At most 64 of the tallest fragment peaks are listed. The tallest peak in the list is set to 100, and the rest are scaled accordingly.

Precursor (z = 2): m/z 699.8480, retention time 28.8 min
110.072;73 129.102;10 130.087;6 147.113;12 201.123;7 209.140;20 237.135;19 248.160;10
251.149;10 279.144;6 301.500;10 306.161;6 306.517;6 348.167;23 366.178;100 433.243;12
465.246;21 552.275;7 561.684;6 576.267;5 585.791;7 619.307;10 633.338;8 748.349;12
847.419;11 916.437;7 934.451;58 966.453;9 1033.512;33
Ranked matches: {"DLHVSVEADNATK": 0.99}
Modified residues: none | Chemical formula: C58H95N17O23 | Calculated mass: 1397.6787 Da | Precursor mass error: +2.0 ppm | Share of listed intensity explained: 94% | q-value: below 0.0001 | Observed mass: 1397.681 Da
Identified fragments:
ion	m/z
immonium H	110.072
y1-H2O	129.102
y1-NH3	130.087
y1	147.113
a2	201.123
int HV-CO	209.140
int HV	237.135
y2	248.160
int LH	251.149
b3-H2O	348.167
b3	366.178
y4	433.243
b4	465.246
b5	552.275
b11(2+)	576.267
y11(2+)	585.791
y6	619.307
b6-H2O	633.338
y7	748.349
y8	847.419
y9-H2O	916.437
y9	934.451
b9	966.453
y10	1033.512

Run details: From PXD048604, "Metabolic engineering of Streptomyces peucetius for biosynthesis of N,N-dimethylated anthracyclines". Biological source: Streptomyces peucetius subsp. caesius. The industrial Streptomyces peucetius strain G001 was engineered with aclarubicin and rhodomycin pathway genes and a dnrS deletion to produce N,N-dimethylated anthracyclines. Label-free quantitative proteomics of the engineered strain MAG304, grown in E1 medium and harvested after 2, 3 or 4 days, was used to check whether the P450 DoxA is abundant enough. Protease: trypsin. Tandem mass spectra were obtained on Q Exactive HF by means of HCD fragmentation.